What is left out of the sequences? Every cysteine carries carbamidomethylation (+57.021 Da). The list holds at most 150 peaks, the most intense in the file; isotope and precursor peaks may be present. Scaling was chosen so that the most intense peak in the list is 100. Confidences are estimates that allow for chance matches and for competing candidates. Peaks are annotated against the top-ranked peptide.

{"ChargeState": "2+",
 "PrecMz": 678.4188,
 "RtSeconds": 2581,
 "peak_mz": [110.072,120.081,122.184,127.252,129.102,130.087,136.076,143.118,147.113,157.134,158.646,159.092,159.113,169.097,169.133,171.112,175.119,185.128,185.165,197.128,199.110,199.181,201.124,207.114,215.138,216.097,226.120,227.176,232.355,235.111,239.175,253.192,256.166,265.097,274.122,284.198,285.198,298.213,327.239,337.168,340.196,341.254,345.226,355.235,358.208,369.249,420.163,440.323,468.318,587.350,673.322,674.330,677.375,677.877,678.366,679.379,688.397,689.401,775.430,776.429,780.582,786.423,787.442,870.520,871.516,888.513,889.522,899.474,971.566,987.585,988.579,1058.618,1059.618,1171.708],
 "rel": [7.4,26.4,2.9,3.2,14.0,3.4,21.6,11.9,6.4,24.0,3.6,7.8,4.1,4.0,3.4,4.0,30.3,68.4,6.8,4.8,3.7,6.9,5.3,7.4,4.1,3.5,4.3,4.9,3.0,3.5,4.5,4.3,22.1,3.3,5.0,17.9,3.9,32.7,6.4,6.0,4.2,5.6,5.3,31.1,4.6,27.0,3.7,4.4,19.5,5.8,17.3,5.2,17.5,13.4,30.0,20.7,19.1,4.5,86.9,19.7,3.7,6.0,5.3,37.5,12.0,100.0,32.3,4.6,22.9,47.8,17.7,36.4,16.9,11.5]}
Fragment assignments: 143.118 -> internal AV-CO, 157.134 -> a2, 171.112 -> internal AV, 175.119 -> y1, 185.128 -> b2, 201.124 -> internal LS, 256.166 -> internal ALA, 284.198 -> internal LAV, 285.198 -> internal LAV iso1, 298.213 -> b3, 341.254 -> a4, 345.226 -> y3, 355.235 -> internal ALAV, 369.249 -> b4, 440.323 -> a5, 468.318 -> b5, 587.350 -> y5, 688.397 -> y6, 689.401 -> y6 iso1, 775.430 -> y7, 776.429 -> y7 iso1, 888.513 -> y8, 889.522 -> y8 iso1, 987.585 -> y9, 1058.618 -> y10, 1059.618 -> y10 iso1, 1171.708 -> y11
Proposed peptides:
- IALAVLSTELAVR	99%
Chemical formula: C61H110N16O18
Calculated monoisotopic mass: 1354.8184 Da
Precursor error: +3.4 ppm
Explained intensity: 62%
Order taken from the database: I1-A2, E9-L10, A11-V12

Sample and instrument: Sample species: Homo sapiens. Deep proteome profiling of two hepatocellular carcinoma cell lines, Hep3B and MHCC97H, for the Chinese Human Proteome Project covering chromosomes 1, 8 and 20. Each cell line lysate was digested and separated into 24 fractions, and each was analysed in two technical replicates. Sample details: run type: fraction series; strain: Hep3B; material: cells; health: hepatocellular carcinoma; method: Q Exactive, data-dependent LC-MS/MS; fraction: fraction 17. The method of fragmentation was HCD.